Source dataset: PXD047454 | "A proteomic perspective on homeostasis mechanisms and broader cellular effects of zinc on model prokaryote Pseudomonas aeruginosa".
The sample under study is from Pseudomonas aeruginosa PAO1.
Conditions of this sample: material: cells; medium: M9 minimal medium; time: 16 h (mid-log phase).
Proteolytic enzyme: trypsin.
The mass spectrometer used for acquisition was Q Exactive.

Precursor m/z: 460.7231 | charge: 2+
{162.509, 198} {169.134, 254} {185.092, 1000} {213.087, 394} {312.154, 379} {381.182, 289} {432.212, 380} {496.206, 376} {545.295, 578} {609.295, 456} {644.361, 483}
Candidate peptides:
1. DPVIDSM(+15.99)K, 99%
PTMs: oxidation on M7
Elemental formula: C38H65N9O15S
Monoisotopic mass: 919.4321 Da
Share of listed intensity explained: 83%
Backbone bonds with an ion: 4 of 7
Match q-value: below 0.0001
Source protein: Chaperone protein HtpG (htpG, Q9I3C5)
Residues: 348-355
Neutral mass: 919.432 Da
Matched peaks:
- 185.092: a2
- 213.087: b2
- 312.154: b3
- 381.182: y3
- 496.206: y4
- 545.295: y5-64
- 609.295: y5
- 644.361: y6-64